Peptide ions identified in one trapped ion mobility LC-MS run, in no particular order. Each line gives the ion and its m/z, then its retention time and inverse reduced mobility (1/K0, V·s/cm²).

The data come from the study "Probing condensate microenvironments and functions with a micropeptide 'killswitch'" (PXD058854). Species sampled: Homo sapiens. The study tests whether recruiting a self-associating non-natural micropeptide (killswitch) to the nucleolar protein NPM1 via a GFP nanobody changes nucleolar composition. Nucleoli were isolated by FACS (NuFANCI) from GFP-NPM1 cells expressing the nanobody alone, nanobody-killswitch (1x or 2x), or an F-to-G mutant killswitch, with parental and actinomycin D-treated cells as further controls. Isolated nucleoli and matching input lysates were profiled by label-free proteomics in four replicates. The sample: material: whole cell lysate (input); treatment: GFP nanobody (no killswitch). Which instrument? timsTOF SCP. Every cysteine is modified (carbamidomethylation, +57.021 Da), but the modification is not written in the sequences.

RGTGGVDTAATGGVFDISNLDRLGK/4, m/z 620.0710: 43.1 min, 1/K0 0.891
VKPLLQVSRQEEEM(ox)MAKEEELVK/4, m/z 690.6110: 36.7 min, 1/K0 0.985
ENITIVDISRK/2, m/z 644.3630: 29.7 min, 1/K0 0.953
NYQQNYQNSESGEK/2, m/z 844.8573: 12.0 min, 1/K0 1.038
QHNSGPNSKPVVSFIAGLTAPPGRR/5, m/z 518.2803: 40.0 min, 1/K0 0.844
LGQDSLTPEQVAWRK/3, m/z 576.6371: 30.9 min, 1/K0 0.860
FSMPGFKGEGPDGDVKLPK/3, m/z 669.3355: 32.7 min, 1/K0 0.908
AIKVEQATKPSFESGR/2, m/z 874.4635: 19.6 min, 1/K0 1.095
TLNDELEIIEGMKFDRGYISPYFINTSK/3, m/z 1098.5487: 55.8 min, 1/K0 1.141
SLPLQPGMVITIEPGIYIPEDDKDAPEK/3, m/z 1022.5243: 54.5 min, 1/K0 1.066
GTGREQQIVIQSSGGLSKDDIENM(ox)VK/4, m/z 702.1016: 36.5 min, 1/K0 0.937
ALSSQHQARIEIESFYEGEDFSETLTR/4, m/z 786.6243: 43.1 min, 1/K0 0.890
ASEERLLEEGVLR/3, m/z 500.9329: 32.7 min, 1/K0 0.756
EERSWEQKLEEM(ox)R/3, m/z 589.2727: 30.3 min, 1/K0 0.843
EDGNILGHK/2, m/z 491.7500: 14.5 min, 1/K0 0.829
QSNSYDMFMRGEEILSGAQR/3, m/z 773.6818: 44.9 min, 1/K0 0.911
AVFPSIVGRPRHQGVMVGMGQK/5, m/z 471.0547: 32.1 min, 1/K0 0.812
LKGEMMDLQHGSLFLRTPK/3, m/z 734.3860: 37.3 min, 1/K0 1.007
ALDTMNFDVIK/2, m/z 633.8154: 42.3 min, 1/K0 0.937
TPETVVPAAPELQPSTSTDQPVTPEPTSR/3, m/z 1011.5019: 38.2 min, 1/K0 1.159
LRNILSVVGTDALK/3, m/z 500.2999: 42.6 min, 1/K0 0.809
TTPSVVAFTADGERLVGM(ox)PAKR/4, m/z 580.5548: 41.8 min, 1/K0 0.866
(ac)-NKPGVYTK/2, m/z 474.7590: 15.0 min, 1/K0 0.834
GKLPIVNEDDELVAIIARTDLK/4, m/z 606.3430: 53.2 min, 1/K0 0.883
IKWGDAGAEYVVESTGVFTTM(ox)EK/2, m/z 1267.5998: 45.5 min, 1/K0 1.345
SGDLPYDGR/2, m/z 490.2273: 18.1 min, 1/K0 0.799
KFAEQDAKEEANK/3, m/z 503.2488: 11.2 min, 1/K0 0.815
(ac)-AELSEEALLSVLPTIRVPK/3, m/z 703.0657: 63.0 min, 1/K0 0.941
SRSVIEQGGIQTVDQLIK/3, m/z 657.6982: 41.1 min, 1/K0 0.936
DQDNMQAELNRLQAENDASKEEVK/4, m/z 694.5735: 32.3 min, 1/K0 0.959
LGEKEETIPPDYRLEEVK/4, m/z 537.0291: 29.4 min, 1/K0 0.857
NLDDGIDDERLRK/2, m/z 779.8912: 19.9 min, 1/K0 1.026
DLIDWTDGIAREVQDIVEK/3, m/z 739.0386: 63.5 min, 1/K0 0.881
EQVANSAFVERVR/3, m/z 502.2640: 24.1 min, 1/K0 0.837